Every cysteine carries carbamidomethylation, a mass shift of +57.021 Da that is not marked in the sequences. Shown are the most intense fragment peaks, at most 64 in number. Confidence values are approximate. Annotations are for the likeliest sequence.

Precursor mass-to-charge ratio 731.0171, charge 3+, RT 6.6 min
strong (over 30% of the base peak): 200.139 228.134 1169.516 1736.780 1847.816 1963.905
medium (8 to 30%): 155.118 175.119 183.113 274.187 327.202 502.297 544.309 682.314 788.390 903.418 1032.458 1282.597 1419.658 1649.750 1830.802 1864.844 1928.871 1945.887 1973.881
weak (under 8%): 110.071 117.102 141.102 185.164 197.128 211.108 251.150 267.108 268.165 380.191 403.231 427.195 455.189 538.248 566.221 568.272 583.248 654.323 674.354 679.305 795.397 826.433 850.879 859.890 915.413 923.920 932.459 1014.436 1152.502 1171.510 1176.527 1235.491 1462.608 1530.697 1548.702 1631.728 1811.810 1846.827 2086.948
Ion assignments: 175.119 [y1]; 274.187 [y2]; 403.231 [y3]; 502.297 [y4]; 788.390 [y7]; 903.418 [y8]; 1032.458 [y9]; 1169.516 [y10]; 1282.597 [y11]; 1419.658 [y12]; 1548.702 [y13]; 1649.750 [y14]; 1736.780 [y15]; 1864.844 [y16]; 1963.905 [y17]; 228.134 [b2]; 327.202 [b3]; 1530.697 [y13-H2O]; 1631.728 [y14-H2O]; 859.890 [y15-H2O++]; 1846.827 [y16-H2O]; 1847.816 [y16-NH3]; 923.920 [y16-H2O++]; 1945.887 [y17-H2O]; 211.108 [b2-NH3]; 200.139 [a2]; 251.150 [internal-HL]; 267.108 [internal-EH]; 380.191 [internal-EHL]; 455.189 [internal-STEH]; 110.071 [imm H]
Best candidate: NIVQSTEHLHEDNGDVEVR (confident, 99%)
Calculated monoisotopic mass: 2190.0301 Da | Mass error: -0.3 ppm | Cleavages seen: 15 of 18

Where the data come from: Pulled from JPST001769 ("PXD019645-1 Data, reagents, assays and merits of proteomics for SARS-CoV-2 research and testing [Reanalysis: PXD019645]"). For digestion, trypsin was used. Spectra from Orbitrap Fusion Lumos.